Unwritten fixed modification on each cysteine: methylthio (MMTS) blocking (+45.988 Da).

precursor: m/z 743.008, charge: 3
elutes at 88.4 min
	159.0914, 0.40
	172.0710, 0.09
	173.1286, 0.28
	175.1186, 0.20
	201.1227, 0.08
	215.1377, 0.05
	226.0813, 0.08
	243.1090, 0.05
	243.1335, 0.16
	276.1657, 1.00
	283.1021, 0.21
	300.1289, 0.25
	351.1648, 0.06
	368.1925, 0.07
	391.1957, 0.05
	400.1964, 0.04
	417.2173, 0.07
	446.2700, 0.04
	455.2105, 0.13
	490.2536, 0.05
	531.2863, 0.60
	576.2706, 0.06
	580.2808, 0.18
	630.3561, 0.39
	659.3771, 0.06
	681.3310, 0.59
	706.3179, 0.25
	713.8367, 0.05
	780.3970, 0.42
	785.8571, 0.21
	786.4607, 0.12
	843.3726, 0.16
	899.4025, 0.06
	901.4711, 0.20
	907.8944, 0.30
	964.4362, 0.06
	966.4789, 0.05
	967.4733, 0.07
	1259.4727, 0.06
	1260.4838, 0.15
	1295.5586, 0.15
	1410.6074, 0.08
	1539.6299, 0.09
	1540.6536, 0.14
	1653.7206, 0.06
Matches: {"GNQLEDGSFQGDRFGEVDTR": "99%"}
PTMs: none | Chemical formula: C92H139N29O36 | Share of listed intensity explained: 34% | Cleavages seen: 11 of 19 | Species: Saccharomyces cerevisiae | Observed mass: 2226.002 Da | Residues whose order the peaks leave open: G1-N2, G7-S8, F9-Q10, G11-E16
Peak annotations:
ion	m/z
b2	172.0710
y1	175.1186
y2	276.1657
b3-NH3	283.1021
b3	300.1289
y3	391.1957
y4	490.2536
y10^2	576.2706
y12^2	713.8367
y14^2	785.8571
y15^2	843.3726
y16^2	907.8944
y17^2	964.4362
Apparently also in the isolation window: TVQEHNTANDCWVTYQNR, charge 3, m/z 742.32; its peaks: b2 201.1227, y3 417.2173, y4 580.2808, y5 681.3310, y6 780.3970, y7 966.4789, b11 1259.4727

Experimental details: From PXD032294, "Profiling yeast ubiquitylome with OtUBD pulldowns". Biological source: Saccharomyces cerevisiae. The sample: material: whole cell lysate, affinity pulldown eluate; medium: YPD; time: mid-exponential phase. Enzyme used for proteolysis: trypsin. Recorded on Q Exactive.